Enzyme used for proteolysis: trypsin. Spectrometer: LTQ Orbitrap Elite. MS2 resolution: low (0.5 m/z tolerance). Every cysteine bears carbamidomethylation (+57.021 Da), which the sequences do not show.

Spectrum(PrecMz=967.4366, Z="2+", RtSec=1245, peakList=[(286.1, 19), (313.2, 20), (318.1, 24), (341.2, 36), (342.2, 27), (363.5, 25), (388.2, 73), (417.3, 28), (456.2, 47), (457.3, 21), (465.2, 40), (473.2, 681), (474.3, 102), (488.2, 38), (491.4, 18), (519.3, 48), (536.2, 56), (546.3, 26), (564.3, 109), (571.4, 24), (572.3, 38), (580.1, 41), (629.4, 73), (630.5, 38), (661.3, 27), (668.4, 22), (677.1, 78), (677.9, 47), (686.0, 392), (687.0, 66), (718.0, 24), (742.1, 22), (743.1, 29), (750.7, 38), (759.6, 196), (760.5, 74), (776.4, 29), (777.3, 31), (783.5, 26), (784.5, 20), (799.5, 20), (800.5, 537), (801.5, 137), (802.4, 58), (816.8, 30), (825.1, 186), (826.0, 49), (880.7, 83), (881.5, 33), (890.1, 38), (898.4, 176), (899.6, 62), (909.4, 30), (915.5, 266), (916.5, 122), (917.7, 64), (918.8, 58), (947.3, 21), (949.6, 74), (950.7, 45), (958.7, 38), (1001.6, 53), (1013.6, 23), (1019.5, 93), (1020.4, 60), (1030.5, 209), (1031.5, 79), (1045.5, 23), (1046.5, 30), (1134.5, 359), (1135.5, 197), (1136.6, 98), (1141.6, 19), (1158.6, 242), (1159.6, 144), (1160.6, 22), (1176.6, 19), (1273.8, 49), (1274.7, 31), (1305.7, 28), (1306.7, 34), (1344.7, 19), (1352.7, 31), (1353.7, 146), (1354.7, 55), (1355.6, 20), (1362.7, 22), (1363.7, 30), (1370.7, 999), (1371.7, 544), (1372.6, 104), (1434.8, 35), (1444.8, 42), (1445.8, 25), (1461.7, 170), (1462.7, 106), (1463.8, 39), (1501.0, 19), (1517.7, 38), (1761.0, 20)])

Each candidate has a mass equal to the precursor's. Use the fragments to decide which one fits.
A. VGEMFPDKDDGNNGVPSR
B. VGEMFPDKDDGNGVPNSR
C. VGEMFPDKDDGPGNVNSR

VGEMFPDKDDGNGVPNSR, option B.

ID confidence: 0.99
Matched peaks: 473.2 (y(4)), 572.3 (y(5)), 629.4 (y(6)), 800.5 (y(8)), 915.5 (y(9)), 1030.5 (y(10)), 1158.6 (y(11)), 1273.8 (y(12)), 1370.7 (y(13)), 686.0 (y(13)++), 1517.7 (y(14)), 759.6 (y(14)++), 825.1 (y(15)++), 286.1 (b(3)), 417.3 (b(4)), 564.3 (b(5)), 661.3 (b(6)), 776.4 (b(7)), 1019.5 (b(9)), 1134.5 (b(10)), 1305.7 (b(12)), 1362.7 (b(13)), 1461.7 (b(14)), 456.2 (y(4)-NH3), 783.5 (y(8)-NH3), 898.4 (y(9)-NH3), 1013.6 (y(10)-NH3), 1141.6 (y(11)-NH3), 1352.7 (y(13)-H2O), 1353.7 (y(13)-NH3), 546.3 (b(5)-H2O), 1001.6 (b(9)-H2O), 1344.7 (b(13)-H2O), 1444.8 (b(14)-NH3), 536.2 (a(5)), 880.7 (b(17)++ or y(16)-H2O++), 474.3 (y(4) isotope), 630.5 (y(6) isotope), 801.5 (y(8) isotope), 899.6 (y(9)-NH3 isotope), 916.5 (y(9) isotope), 1020.4 (b(9) isotope), 1031.5 (y(10) isotope), 1135.5 (b(10) isotope), 1159.6 (y(11) isotope), 1274.7 (y(12) isotope), 1354.7 (y(13)-NH3 isotope), 1371.7 (y(13) isotope), 1445.8 (b(14)-NH3 isotope), 1462.7 (b(14) isotope)